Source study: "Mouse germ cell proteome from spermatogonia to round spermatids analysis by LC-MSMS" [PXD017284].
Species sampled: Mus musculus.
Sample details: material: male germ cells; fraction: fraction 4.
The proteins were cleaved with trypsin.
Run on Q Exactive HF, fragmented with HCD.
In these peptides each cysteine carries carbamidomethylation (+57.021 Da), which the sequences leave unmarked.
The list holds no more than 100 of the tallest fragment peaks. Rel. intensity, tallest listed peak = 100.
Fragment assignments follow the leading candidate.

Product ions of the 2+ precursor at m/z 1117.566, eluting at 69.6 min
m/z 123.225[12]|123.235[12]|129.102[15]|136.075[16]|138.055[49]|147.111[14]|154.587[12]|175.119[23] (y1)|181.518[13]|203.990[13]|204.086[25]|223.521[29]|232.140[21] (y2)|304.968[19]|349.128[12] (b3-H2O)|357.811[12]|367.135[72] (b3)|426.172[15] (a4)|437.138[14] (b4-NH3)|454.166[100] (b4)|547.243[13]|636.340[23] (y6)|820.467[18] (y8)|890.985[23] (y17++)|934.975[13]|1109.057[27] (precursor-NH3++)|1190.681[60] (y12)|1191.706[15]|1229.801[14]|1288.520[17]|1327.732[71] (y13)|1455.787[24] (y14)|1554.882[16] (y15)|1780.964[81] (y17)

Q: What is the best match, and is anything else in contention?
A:
* DNHSPEVQHGSLLALGFTVGR, 0.99

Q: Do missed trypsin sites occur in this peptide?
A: No missed sites.

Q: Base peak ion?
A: The ion at m/z 454.166 is b4, corresponding to the first 4 residues (DNHS), charge 1+.

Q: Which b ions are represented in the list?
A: b3 and b4.

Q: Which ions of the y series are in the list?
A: y1, y2, y6, y8, y12, y13, y14, y15 and y17.